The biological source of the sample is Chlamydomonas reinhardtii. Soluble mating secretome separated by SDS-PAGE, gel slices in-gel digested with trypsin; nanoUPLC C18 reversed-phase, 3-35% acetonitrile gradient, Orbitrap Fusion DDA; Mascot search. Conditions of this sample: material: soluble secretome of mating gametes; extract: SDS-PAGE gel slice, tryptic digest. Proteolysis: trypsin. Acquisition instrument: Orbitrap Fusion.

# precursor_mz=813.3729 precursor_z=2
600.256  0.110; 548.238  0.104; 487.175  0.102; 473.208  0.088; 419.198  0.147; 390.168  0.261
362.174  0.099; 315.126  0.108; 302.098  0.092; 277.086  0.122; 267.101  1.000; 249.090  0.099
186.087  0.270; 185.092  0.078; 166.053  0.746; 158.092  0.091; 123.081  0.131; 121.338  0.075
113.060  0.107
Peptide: NAEGDIVSAIM(ox)ELTM(ox) (confidence 90%)
Mods: oxidation on M11 and oxidation on M15 | Elemental formula: C66H112N16O27S2 | Monoisotopic mass: 1624.7324 Da | Mass error: -0.7 ppm | Backbone bonds with an ion: 6 of 14 | Protein match: NAC-A/B domain-containing protein (CHLRE_15g635600v5, A0A2K3CWF7) | Residues: 187-201 | Order not fixed by the main ion series: N1-A2, G4-D5, V7-L13
Interpreted peaks: 158.092 (a2), 166.053 (y1), 186.087 (b2), 249.090 (y2-H2O), 267.101 (y2), 277.086 (int M(ox)E), 302.098 (int EGD), 315.126 (b3), 362.174 (y3-H2O), 390.168 (int IM(ox)E), 487.175 (b5), 600.256 (b6)